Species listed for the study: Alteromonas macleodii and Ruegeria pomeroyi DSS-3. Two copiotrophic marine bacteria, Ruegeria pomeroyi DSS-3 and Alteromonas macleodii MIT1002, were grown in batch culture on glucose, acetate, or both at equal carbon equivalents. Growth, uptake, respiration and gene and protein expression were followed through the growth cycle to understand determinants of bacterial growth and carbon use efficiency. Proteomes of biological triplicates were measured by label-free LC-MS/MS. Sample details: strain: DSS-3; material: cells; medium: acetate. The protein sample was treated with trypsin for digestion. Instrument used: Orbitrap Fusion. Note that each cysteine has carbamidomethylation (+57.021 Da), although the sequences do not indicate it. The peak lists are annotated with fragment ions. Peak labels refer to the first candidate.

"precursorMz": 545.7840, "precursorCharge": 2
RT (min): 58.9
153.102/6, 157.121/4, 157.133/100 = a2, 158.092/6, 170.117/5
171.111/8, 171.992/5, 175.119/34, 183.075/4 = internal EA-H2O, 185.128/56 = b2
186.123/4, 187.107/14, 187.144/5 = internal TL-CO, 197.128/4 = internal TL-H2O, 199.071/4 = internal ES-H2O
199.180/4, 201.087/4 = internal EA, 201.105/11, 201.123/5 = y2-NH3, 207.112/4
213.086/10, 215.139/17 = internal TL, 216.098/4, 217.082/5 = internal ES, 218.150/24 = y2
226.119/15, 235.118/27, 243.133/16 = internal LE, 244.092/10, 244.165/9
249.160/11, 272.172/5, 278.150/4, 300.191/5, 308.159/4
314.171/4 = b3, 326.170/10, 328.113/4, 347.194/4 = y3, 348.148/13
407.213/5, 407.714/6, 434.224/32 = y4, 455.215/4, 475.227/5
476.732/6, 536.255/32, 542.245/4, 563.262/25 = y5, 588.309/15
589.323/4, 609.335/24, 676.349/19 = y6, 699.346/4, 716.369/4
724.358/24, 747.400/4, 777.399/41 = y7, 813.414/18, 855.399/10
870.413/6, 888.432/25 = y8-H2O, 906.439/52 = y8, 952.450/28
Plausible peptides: {"ALETLESEAK": "99%"}
Mods: none | Calculated mass: 1089.5554 Da | Bond coverage: 7 of 9 | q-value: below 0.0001 | Precursor neutral mass: 1089.553 Da | Order not fixed by the main ion series: A1-L2, A9-K10
Likely also present: HPMDYLSAR (2+, m/z 545.26): 175.119 y1; 235.118 b2; 609.335 y5; 724.358 y6; 855.399 y7; 952.450 y8